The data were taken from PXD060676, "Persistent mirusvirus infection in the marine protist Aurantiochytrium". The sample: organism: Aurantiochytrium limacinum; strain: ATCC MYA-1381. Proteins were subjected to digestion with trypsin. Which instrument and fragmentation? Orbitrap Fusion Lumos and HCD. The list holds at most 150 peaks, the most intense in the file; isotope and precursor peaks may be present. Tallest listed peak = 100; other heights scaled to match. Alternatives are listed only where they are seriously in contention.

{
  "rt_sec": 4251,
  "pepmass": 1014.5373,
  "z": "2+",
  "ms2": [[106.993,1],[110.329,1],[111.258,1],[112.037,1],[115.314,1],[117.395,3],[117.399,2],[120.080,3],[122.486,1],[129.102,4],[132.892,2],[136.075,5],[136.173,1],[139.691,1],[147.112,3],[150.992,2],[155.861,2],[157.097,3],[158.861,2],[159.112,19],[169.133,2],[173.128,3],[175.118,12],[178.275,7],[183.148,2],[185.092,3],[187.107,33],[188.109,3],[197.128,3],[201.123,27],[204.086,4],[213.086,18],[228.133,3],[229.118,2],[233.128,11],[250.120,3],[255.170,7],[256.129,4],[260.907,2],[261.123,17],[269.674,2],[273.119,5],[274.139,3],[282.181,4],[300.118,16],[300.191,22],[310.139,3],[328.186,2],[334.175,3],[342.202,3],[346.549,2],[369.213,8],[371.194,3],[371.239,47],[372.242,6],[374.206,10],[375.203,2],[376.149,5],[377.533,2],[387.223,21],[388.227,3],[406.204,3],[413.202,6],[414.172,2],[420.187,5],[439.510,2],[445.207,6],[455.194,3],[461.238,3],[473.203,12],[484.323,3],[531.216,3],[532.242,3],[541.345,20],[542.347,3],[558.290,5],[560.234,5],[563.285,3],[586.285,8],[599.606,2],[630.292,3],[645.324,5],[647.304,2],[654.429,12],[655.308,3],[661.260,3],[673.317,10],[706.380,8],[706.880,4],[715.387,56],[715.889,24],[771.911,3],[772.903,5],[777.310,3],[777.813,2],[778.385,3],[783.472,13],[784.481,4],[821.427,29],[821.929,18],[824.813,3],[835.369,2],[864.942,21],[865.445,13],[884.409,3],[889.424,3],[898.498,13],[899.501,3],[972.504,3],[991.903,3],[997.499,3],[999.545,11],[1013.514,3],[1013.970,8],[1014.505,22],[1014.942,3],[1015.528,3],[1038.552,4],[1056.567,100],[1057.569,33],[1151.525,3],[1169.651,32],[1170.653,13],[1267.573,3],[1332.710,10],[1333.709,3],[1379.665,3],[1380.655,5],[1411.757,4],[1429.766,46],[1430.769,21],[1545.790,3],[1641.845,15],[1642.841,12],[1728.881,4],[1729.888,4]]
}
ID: SVISPDPYIGTDE(+14.02)VGLPVR, probability 35%; or none of these, probability 65%
Ions assigned:
175.118 → y1
371.239 → y3
484.323 → y4
541.345 → y5
783.472 → y7
898.498 → y8
999.545 → y9
1056.567 → y10
1169.651 → y11
1332.710 → y12
1429.766 → y13
715.387 → y13^2
772.903 → y14^2
1641.845 → y15
821.427 → y15^2
1728.881 → y16
864.942 → y16^2
187.107 → b2
300.191 → b3
387.223 → b4
972.504 → b9
1038.552 → y10-H2O
1411.757 → y13-H2O
706.380 → y13-H2O^2
282.181 → b3-H2O
369.213 → b4-H2O
159.112 → a2
129.102 → int(VG-CO)
157.097 → int(VG)
169.133 → int(PV-CO)
173.128 → int(IS-CO)
185.092 → int(SP)
197.128 → int(PV)
201.123 → int(IS)
213.086 → int(PD)
233.128 → int(PY-CO)
261.123 → int(PY)
300.118 → int(SPD)
310.139 → int(PDP)
334.175 → int(YIG)
374.206 → int(PYI)
376.149 → int(DPY)
413.202 → int(ISPD)
473.203 → int(PDPY)
586.285 → int(PDPYI)
647.304 → int(PYIGTD)
136.075 → immonium Y
188.109 → b2+i
372.242 → y3+i
388.227 → b4+i
542.347 → y5+i
706.880 → y13-H2O^2+i
715.889 → y13^2+i
784.481 → y7+i
821.929 → y15^2+i
865.445 → y16^2+i
899.501 → y8+i
1057.569 → y10+i
1170.653 → y11+i
1333.709 → y12+i
1430.769 → y13+i
1642.841 → y15+i
1729.888 → y16+i